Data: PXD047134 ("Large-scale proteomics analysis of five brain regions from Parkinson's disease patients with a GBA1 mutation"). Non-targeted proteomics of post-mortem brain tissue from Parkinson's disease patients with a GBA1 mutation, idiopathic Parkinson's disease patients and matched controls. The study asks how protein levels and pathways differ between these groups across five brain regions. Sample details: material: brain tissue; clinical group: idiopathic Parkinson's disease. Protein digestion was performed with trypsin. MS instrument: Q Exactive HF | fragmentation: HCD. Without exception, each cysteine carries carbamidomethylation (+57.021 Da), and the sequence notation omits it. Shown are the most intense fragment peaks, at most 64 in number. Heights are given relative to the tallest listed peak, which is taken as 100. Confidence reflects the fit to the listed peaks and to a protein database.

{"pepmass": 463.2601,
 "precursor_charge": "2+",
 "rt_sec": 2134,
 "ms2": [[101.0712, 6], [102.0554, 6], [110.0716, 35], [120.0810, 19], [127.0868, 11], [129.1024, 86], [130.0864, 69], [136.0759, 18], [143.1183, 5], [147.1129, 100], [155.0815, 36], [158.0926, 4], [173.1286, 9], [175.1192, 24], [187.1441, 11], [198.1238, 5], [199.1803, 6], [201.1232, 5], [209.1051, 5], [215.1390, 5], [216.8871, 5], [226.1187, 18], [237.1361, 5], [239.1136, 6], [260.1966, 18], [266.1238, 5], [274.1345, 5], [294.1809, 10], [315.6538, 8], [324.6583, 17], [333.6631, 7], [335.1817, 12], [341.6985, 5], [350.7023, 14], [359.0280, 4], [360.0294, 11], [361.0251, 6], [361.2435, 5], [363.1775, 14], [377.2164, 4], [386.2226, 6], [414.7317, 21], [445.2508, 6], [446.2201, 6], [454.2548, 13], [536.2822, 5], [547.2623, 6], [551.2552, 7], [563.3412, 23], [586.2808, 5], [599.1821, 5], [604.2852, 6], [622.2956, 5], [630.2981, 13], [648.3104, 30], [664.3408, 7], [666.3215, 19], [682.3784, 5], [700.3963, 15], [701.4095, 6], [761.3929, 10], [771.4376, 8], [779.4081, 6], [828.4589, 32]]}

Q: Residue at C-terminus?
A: K (lysine).

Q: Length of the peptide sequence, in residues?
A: Length: 9 residues.

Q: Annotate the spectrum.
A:
mz,ion
147.1129,y1
260.1966,y2
361.2435,y3
563.3412,y5
700.3963,y6
350.7023,y6^2
771.4376,y7
386.2226,y7^2
828.4589,y8
414.7317,y8^2
155.0815,b2
226.1187,b3
363.1775,b4
666.3215,b7
333.6631,b7^2
779.4081,b8
129.1024,y1-H2O
130.0864,y1-NH3
341.6985,y6-H2O^2
377.2164,y7-H2O^2
446.2201,b5-H2O
547.2623,b6-H2O
274.1345,b6-H2O^2
648.3104,b7-H2O
324.6583,b7-H2O^2
761.3929,b8-H2O
127.0868,a2
198.1238,a3
335.1817,a4
454.2548,prec-H2O^2
187.1441,internal-TI-CO
209.1051,internal-AH
215.1390,internal-TI
239.1136,internal-HT
266.1238,internal-GAH
110.0716,imm. H

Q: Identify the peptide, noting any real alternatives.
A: PGAHTTTIK
Estimated confidence: 0.99

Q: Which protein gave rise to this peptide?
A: Glutamate receptor 2 (GRIA2, P42262), residues 286 to 294.

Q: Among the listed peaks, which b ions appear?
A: b2, b3, b4, b7 and b8.